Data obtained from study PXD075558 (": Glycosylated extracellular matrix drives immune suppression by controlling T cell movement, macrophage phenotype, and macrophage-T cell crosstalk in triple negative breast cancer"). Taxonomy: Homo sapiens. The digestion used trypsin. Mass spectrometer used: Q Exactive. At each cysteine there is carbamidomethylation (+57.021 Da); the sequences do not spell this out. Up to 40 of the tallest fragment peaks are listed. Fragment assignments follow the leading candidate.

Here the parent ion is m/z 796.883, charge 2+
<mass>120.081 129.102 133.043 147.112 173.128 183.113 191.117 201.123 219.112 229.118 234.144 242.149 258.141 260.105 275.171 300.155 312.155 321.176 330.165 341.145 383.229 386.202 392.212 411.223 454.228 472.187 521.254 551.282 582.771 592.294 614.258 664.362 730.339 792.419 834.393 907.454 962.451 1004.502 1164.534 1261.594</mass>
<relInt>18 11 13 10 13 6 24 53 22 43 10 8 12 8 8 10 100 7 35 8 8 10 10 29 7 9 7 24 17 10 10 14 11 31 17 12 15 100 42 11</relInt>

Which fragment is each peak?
{"1004.502": "y9", "312.155": "b3-H2O", "201.123": "a2", "229.118": "b2", "1164.534": "y10", "330.165": "b3", "792.419": "y7", "411.223": "b4-H2O", "551.282": "y4", "120.081": "immonium F", "582.771": "y10^2+", "664.362": "y5", "133.043": "immonium C(cam)", "907.454": "y8", "258.141": "y2-NH3", "129.102": "y1-H2O", "386.202": "y3-H2O", "147.112": "y1", "472.187": "int(VCPD)", "275.171": "y2", "242.149": "int(GAL)", "260.105": "int(VC)", "341.145": "int(PDGA)", "454.228": "y8^2+"}

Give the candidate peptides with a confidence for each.
* N[Deamidated]LTVCPDGALFEQK	high, 99%

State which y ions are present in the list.
y1, y2, y4, y5, y7, y8, y9 and y10.

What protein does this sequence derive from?
Sodium/potassium-transporting ATPase subunit beta-3 (ATP1B3, P54709), residues 124 to 137.